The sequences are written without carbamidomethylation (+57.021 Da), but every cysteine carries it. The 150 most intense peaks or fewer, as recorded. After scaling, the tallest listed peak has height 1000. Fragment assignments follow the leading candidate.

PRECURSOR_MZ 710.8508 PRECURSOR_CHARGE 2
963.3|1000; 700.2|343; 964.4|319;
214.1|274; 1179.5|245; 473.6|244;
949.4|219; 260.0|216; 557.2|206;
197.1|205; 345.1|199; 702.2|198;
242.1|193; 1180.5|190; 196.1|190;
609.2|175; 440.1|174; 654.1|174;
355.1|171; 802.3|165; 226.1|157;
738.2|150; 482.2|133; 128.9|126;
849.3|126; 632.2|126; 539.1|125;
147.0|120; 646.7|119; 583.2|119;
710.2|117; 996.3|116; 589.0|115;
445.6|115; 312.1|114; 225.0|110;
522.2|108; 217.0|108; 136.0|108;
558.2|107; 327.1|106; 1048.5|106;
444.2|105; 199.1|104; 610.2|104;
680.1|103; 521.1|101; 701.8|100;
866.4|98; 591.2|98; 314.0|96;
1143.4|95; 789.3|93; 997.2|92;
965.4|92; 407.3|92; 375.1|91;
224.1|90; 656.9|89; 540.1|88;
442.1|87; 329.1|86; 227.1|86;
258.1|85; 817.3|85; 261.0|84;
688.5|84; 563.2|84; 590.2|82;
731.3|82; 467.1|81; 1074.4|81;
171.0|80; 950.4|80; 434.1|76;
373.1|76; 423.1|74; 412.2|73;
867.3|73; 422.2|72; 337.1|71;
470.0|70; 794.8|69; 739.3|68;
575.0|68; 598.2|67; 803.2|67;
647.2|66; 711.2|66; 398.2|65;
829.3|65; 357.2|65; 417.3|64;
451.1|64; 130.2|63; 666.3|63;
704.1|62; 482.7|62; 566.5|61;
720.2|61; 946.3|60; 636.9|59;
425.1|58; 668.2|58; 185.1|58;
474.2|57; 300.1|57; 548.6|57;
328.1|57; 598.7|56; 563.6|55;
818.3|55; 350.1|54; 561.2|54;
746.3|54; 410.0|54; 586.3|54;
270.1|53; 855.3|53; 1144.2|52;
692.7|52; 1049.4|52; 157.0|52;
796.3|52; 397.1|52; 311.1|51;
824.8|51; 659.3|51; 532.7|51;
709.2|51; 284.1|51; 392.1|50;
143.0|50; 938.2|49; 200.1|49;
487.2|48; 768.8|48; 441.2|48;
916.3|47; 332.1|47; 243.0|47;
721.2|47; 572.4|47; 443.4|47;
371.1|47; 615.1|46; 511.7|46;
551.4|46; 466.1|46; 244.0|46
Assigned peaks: 147.0 -> y1, 214.1 -> a2, 224.1 -> b2-H2O, 225.0 -> b2-NH3, 242.1 -> b2, 260.0 -> y2, 311.1 -> b3-H2O, 312.1 -> b3-NH3, 329.1 -> b3, 407.3 -> y3, 440.1 -> b4-H2O, 482.2 -> y8++, 522.2 -> y4, 591.2 -> y5-H2O, 609.2 -> y5, 666.3 -> b6-NH3, 701.8 -> precursor-H2O++, 738.2 -> y6, 739.3 -> y6 iso1, 849.3 -> y7-NH3, 866.4 -> y7, 946.3 -> y8-NH3, 963.3 -> y8, 964.4 -> y8 iso1, 996.3 -> b9-H2O, 997.2 -> b9-H2O iso1, 1074.4 -> y9-H2O, 1143.4 -> b10-H2O, 1179.5 -> y10, 1180.5 -> y10 iso1
Rank 1: QLSEPQESDFLK
How sure: 99%
Mods: none | Calculated mass: 1419.6882 Da | Backbone bonds with an ion: 10 of 11 | Source protein: DUF3768 domain-containing protein (Tery_2755, Q110Y6) | Protein's organism: Trichodesmium erythraeum | Measured neutral mass: 1419.687 Da | Stretches of unproven order: Q1-L2

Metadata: This one is from Trichodesmium erythraeum IMS101. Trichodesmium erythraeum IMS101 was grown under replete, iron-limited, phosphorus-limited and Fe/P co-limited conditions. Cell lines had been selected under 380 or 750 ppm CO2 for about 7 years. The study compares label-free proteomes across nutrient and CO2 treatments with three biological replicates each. Recorded for this sample: strain: IMS101. Digestion: trypsin. The mass spectrometer was Orbitrap Fusion. Expect fragment mass errors of up to 0.5 m/z.